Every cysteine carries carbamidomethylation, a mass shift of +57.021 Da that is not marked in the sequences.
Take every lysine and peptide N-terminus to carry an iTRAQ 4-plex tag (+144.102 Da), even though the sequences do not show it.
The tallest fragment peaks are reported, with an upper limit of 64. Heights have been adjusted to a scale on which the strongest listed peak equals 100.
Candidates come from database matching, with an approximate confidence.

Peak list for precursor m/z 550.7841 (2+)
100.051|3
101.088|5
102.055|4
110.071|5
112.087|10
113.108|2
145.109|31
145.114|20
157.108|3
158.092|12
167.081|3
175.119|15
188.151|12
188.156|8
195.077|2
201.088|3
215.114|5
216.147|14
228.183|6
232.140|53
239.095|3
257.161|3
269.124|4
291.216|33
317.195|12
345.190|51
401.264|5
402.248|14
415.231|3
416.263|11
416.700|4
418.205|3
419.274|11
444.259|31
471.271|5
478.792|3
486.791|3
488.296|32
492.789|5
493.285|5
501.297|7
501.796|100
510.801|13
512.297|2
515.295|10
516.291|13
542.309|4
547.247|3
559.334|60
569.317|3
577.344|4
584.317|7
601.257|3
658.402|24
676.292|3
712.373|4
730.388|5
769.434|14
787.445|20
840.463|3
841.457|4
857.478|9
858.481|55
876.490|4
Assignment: AEVAS(ph)QK, probability 99%
PTMs: phosphorylation on S5; Calculated mass: 1099.5518 Da; Mass error: +1.7 ppm; Explained intensity: 58%; Bonds covered: 6 of 6; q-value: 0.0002; Source protein: Band 4.1-like protein 2 (Epb41l2, O70318); Residues: 197-203; Measured neutral mass: 1099.554 Da
Matched peaks:
m/z 102.06: Imm-E
m/z 145.11: intact tag
m/z 188.15: a1
m/z 216.15: b1
m/z 291.22: y1
m/z 317.20: a2
m/z 345.19: b2
m/z 401.26: y2-H2O
m/z 402.25: y2-NH3
m/z 416.26: a3
m/z 419.27: y2
m/z 444.26: b3
m/z 488.30: y3-H3PO4
m/z 501.80: p-H3PO4(2+)
m/z 515.30: b4
m/z 559.33: y4-H3PO4
m/z 584.32: b5-H3PO4
m/z 658.40: y5-H3PO4
m/z 712.37: b6-H3PO4
m/z 787.45: y6-H3PO4

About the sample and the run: The specimen is from Mus musculus. Enzymatic digestion was performed using trypsin. For these measurements the instrument was Q Exactive.